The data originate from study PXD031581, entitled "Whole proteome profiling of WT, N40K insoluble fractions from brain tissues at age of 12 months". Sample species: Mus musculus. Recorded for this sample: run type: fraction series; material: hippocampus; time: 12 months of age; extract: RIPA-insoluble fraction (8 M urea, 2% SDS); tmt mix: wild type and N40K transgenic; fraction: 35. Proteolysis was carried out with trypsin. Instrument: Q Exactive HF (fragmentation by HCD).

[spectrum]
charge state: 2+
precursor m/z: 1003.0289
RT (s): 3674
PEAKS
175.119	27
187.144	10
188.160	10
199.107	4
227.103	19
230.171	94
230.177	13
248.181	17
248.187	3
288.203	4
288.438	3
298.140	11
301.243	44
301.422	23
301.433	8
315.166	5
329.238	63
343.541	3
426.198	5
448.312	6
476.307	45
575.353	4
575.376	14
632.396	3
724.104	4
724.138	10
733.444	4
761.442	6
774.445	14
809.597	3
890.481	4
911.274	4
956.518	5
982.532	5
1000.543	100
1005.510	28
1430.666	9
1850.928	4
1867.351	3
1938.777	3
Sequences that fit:
* [+229.1629]-VFVGEEDPEAQSVTLR (secure)
Molecular formula: C85[13C]4H142N21[15N]O30
Precursor error: +3.3 ppm
Cleavages seen: 11 of 15
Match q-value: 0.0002
Source protein: Fermitin family homolog 3 (Fermt3, Q8K1B8)
Protein positions: 20-35
Species: Mus musculus
Order not shown by the fragments: P8-E9, A10-Q11, S12-T14
Ions assigned: y1+ (175.119) | internal PE-CO (199.107) | internal PE (227.103) | whole tag (230.171) | y2+ (288.203) | internal PEA (298.140) | a1+ (301.243) | internal QSV (315.166) | b1+ (329.238) | internal PEAQ (426.198) | a2+ (448.312) | b2+ (476.307) | y5+ (575.353) | b3+ (575.376) | b4+ (632.396) | a5+ (733.444) | b5+ (761.442) | y7+ (774.445) | b6+ (890.481) | y9-H2O+ (982.532) | y9+ (1000.543) | b7+ (1005.510) | y13+ (1430.666)